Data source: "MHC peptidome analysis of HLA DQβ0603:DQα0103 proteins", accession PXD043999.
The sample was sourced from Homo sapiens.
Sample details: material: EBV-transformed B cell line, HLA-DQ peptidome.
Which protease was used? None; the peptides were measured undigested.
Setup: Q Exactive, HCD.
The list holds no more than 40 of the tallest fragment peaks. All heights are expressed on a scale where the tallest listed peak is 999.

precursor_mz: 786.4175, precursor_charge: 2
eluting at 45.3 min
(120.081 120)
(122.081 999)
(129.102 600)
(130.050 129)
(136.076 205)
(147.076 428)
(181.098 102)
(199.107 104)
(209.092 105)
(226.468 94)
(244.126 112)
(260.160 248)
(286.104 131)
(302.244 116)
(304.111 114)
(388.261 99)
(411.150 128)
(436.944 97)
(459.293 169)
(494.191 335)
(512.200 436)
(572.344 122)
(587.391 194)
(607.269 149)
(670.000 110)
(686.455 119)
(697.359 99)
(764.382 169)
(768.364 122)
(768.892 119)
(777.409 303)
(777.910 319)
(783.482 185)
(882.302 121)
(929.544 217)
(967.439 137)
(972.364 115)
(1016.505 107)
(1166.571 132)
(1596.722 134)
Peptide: EPSDTIENVKAKIQ 99%
Calculated monoisotopic mass: 1570.8203 Da; Error: +0.1 ppm; Backbone bonds with an ion: 8 of 13; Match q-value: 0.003; Order not fixed by the main ion series: E1-D4, T5-I6, E7-N8
Peak labels: y1-NH3 130.050 | y1 147.076 | a2 199.107 | b2-H2O 209.092 | y2 260.160 | y3 388.261 | b4-H2O 411.150 | y4 459.293 | b5-H2O 512.200 | y10++ 572.344 | y5 587.391 | y6 686.455 | prec-H2O++ 777.409 | prec-NH3++ 777.910 | y7-NH3 783.482 | y8 929.544 | b9-H2O 967.439 | b11-H2O 1166.571